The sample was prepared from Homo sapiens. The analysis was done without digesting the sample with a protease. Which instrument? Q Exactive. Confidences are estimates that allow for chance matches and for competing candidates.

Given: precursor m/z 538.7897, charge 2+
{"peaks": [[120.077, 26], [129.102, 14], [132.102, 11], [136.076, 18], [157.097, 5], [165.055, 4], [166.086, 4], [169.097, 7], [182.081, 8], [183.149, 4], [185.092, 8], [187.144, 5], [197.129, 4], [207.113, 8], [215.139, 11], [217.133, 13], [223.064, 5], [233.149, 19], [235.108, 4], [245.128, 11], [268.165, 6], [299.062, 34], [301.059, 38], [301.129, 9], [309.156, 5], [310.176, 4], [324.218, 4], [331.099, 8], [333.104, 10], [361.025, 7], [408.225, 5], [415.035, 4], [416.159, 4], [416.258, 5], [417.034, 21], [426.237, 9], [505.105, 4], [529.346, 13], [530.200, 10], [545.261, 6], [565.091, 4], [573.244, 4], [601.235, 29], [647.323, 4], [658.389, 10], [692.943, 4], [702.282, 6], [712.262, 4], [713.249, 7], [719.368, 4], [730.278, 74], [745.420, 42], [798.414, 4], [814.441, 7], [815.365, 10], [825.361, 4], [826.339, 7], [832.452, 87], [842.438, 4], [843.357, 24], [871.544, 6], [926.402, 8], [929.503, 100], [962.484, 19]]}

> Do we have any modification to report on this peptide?
No, none to report.

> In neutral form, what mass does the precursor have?
It is 1075.565 Da, since (m/z − 1.00728) × 2 gives that value.

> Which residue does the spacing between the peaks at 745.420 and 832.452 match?
The distance between the peaks is 87.032, which fits the residue mass of serine (S), 87.032.

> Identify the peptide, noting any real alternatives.
FPSSEIQRL
Confidence: secure

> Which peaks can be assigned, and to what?
y(1) (132.10) | y(3) (416.26) | y(4) (529.35) | y(5) (658.39) | y(6) (745.42) | y(7) (832.45) | y(8) (929.50) | b(2) (245.13) | y(7)-H2O (814.44) | a(2) (217.13)

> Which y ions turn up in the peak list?
y1, y3, y4, y5, y6, y7 and y8.

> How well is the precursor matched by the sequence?
Computed m/z 538.7904, giving -1.3 ppm error.

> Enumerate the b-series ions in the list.
b2.

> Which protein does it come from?
Coiled-coil domain-containing protein 57 (CCDC57, Q2TAC2), residues 516 to 524.